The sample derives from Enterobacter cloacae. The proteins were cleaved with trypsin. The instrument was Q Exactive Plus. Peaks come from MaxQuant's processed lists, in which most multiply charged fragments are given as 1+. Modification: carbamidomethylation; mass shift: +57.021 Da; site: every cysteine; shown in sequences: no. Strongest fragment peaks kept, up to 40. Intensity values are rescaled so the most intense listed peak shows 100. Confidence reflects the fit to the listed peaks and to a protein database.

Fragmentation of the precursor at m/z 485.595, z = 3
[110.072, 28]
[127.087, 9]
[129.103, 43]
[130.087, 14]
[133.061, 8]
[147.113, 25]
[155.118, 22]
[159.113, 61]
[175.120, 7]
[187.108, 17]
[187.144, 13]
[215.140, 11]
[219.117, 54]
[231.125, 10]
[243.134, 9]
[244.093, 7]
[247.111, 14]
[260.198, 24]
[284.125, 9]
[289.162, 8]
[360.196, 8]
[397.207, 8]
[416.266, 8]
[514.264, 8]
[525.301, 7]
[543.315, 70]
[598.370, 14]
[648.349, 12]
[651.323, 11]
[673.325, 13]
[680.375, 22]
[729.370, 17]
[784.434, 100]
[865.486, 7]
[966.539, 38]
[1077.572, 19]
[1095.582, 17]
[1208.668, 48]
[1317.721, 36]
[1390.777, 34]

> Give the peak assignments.
543.315 → y5
219.117 → a2
1208.668 → y11
129.103 → y1-H2O
966.539 → y9
110.072 → H immonium
147.113 → y1
260.198 → y2
680.375 → y6
1077.572 → y10-H2O
1095.582 → y10
247.111 → b2
130.087 → y1-NH3
215.140 → int LE-CO
284.125 → int PGE
243.134 → int LE
397.207 → int PGEL
360.196 → b3
865.486 → y8
525.301 → y5-H2O

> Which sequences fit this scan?
M[Oxidation]VLETGKHPGELK
Probability: 0.99
Runners-up: nothing close

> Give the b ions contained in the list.
b2 and b3.

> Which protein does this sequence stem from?
Pyrroline-5-carboxylate reductase (proC, A0A330GE39), residues 214 to 226 (other genes whose proteins hold it: 1).

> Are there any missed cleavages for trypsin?
Missed cleavage count: 1; located after K7.

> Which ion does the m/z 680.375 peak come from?
Identity of m/z 680.375: y6 - the last 6 residues (HPGELK), charge 1+.